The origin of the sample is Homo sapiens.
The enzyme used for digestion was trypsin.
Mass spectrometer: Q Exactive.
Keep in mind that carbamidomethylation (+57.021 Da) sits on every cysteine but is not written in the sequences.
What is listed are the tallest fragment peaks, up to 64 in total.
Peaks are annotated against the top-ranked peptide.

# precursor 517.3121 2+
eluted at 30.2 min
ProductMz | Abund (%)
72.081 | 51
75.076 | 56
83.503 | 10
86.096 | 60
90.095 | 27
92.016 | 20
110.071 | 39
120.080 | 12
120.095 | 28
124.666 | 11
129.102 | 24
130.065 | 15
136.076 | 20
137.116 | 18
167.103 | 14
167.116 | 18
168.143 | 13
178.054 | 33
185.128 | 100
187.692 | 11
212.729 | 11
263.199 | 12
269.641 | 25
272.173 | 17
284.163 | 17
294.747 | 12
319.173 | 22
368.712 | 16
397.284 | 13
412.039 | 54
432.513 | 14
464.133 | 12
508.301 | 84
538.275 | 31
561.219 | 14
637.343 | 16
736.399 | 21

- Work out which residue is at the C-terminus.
  It is arginine (R).

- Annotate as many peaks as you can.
  y1+ +R(+10)	185.128
y3+ +VL	397.284
b4+	538.275
b4++	269.641
b5+ +V	637.343
b5++	319.173
b6+ +V	736.399
b6++	368.712
y1-H2O+	167.116
parent-H2O++	508.301
immonium V	72.081
immonium L/I	86.096
immonium H	110.071
immonium Y	136.076

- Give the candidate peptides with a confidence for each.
  1. R(+10)YAHVVLR(+10), probability 90%